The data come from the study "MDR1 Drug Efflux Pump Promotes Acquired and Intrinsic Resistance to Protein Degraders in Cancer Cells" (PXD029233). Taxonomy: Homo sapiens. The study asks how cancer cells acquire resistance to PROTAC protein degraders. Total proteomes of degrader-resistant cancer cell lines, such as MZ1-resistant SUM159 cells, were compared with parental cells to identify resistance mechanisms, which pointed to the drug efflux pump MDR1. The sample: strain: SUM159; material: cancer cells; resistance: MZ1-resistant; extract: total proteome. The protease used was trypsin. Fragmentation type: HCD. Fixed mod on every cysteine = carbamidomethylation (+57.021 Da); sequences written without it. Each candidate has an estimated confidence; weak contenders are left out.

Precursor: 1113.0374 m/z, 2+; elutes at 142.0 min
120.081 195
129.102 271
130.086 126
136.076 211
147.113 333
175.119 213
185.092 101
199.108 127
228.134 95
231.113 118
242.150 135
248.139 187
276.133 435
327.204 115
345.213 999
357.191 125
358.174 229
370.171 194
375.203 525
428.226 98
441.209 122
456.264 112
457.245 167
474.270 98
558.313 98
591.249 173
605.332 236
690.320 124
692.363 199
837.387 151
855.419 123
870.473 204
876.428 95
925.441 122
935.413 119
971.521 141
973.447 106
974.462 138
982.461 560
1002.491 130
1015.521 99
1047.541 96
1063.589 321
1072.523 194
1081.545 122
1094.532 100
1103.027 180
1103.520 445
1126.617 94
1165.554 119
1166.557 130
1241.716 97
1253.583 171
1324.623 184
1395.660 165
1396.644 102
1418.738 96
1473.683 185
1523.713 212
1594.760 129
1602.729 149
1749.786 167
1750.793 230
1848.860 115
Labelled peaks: y1 = 147.113 | b3 = 428.226 | b14 = 1750.793 | y1-H2O = 129.102 | y1-NH3 = 130.086 | y4-H2O = 457.245 | b8-NH3 = 925.441 | b11-NH3 = 1324.623 | immonium Y = 136.076
Top hit: QWIQISDAVYHM[Oxidation]VYEQAK, probability 55%
Precursor neutral mass: 2224.060 Da
Likely interfering peptide: QFVVFEGNHYFYSPYPTK, charge 2, m/z 1112.03; its peaks: b2 = 276.133 | y3 = 345.213 | b3 = 375.203 | b4 = 474.270 | y5 = 605.332 | y6 = 692.363 | y7 = 855.419 | y8 = 1002.491 | y9 = 1165.554 | y12 = 1473.683 | y13 = 1602.729 | y14 = 1749.786 | y15 = 1848.860